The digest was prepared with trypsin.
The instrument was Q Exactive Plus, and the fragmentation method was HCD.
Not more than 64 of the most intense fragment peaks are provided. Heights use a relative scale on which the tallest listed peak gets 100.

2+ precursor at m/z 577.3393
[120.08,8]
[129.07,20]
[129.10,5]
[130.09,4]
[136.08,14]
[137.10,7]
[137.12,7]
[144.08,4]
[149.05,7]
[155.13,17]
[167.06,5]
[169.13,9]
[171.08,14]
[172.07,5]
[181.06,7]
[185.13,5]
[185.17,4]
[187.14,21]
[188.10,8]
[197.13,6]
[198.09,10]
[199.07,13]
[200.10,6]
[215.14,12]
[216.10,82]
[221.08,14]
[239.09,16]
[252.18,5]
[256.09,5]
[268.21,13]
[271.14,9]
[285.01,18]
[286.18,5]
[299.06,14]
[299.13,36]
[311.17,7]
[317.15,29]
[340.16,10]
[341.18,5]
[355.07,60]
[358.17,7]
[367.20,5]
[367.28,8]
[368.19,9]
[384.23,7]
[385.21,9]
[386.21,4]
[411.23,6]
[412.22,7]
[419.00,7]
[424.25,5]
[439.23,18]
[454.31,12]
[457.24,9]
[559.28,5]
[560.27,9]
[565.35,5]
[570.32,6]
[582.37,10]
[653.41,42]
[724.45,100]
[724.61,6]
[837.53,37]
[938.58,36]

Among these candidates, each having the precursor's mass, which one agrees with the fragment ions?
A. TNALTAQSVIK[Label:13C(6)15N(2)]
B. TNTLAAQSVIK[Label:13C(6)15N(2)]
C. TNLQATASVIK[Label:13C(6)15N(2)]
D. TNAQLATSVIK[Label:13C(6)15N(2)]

Candidate B.

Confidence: secure, 99%
Interpreted peaks:
ion	m/z
y7	724.45
b2	216.10
y6	653.41
y8	837.53
y9	938.58
b3-18	299.13
b3	317.15
int TL-28	187.14
y1	155.13
b2-17	199.07
y2	268.21
y4	454.31
int TL	215.14
y5	582.37
b2-18	198.09
int AAQ	271.14
a2	188.10
y3	367.28
int AAQS	358.17
int LAAQ	384.23
y1-18	137.12
b4-18	412.22
int TL-18	197.13
int AQ	200.10
int LA	185.13
int TLA	286.18